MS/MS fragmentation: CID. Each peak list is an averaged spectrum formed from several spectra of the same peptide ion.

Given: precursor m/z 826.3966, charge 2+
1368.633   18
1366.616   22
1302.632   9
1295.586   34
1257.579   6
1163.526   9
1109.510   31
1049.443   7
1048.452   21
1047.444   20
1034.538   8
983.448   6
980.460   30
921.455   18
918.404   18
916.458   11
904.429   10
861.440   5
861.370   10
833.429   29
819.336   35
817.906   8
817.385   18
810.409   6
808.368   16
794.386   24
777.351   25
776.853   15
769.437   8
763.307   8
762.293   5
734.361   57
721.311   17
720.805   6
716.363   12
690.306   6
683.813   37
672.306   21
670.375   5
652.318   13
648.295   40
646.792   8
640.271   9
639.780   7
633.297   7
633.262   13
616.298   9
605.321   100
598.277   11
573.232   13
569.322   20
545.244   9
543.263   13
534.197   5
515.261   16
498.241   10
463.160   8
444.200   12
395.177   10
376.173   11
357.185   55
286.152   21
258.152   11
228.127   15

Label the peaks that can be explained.
605.321: y5
734.361: y6
833.429: y7
980.460: y8
1109.510: y9
1295.586: y10
648.295: y10^2+
1366.616: y11
683.813: y11^2+
776.853: y12^2+
286.152: b2
357.185: b3
543.263: b4
672.306: b5
819.336: b6
918.404: b7
1047.444: b8
1257.579: b10
670.375: y6-64
716.363: y6-18
769.437: y7-64
916.458: y8-64
616.298: y10-64^2+
639.780: y10-17^2+
1302.632: y11-64
983.448: b8-64
258.152: a2
515.261: a4
794.386: precursor-64^2+
817.385: precursor-18^2+
444.200: internal WAW
463.160: internal WEM(+15.99)
534.197: internal AWEM(+15.99)
573.232: internal WAWE
640.271: y10-17^2+ M+1
777.351: y12^2+ M+1
1048.452: b8 M+1
1049.443: b8 M+2

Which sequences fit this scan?
VWAWEM(+15.99)VEPLM(+15.99)TK (99%)

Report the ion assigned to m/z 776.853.
Peak m/z 776.853 -> y12^2+: the last 12 residues (WAWEMVEPLMTK), charge 2+.